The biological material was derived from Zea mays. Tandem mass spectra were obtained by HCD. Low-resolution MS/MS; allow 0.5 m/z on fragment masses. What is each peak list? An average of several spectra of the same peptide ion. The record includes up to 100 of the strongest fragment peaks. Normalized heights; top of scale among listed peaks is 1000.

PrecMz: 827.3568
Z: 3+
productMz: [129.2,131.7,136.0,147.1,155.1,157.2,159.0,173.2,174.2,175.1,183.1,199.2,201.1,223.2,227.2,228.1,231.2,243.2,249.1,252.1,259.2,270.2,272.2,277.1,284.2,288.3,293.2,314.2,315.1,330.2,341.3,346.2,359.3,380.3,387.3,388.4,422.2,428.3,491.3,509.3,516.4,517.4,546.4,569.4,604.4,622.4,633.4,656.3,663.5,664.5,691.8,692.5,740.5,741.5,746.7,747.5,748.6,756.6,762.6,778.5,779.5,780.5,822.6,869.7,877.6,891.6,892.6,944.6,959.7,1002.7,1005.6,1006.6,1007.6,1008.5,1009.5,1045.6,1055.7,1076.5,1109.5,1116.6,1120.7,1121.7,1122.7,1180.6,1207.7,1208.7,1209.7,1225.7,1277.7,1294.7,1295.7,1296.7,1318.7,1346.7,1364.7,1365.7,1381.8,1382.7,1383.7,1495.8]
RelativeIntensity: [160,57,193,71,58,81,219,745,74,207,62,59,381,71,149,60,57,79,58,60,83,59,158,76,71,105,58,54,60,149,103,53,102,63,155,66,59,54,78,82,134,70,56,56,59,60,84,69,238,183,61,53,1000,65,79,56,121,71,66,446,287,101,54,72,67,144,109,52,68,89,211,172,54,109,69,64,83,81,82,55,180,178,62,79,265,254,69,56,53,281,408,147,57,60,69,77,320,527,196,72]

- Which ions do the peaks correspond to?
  {"147.1": "y(1) +K", "284.2": "y(2) +H", "633.4": "y(5) +SM(ox)D", "1008.5": "y(8) +NNF", "1109.5": "y(9) +T", "1180.6": "y(10) +A", "1295.7": "y(11) +D", "1382.7": "y(12) +S", "1495.8": "y(13) +L", "748.6": "y(13)++", "1002.7": "y(17)++", "201.1": "b(2) +SI", "330.2": "b(3) +E", "129.2": "y(1)-H2O", "1277.7": "y(11)-H2O", "1364.7": "y(12)-H2O", "173.2": "a(2)", "136.0": "immonium Y", "1009.5": "y(8) M+1", "1296.7": "y(11) M+1", "1383.7": "y(12) M+1"}

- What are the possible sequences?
  SIEFSYEELSDATNNFSM(ox)DHK
Estimated confidence: 0.99
Other contenders: -

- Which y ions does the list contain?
  y1, y2, y5, y8, y9, y10, y11, y12, y13 and y17.

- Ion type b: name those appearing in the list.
  b2 and b3.

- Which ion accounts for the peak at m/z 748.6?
  The peak at m/z 748.6 is the ion y(13)++, which here means the last 13 residues (LSDATNNFSMDHK), charge 2+.